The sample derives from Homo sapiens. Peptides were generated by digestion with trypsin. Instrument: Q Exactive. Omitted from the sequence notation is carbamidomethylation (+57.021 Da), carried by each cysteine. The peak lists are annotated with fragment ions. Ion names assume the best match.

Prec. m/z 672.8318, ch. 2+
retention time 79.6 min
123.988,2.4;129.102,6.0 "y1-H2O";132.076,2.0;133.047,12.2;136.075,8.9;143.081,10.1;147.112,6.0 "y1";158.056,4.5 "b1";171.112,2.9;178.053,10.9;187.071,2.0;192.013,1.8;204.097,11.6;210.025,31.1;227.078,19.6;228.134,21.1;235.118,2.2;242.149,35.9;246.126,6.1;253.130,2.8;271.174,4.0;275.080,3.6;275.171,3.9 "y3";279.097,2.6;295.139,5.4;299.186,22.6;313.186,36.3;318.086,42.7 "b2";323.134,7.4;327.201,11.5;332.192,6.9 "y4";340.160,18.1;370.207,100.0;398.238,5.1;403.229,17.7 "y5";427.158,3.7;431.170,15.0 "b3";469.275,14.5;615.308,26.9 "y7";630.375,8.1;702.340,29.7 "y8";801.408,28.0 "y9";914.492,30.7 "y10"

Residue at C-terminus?
K, lysine.

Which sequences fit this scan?
[Carbamyl]-NCIIVSPDAGGAK 0.90

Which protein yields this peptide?
Ribose-phosphate pyrophosphokinase 2 (PRPS2, P11908), residues 164 to 176; it is shared, with other genes numbering 1.

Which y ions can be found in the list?
y1, y3, y4, y5, y7, y8, y9 and y10.

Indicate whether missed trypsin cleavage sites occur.
The peptide contains none.

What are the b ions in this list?
b1, b2 and b3.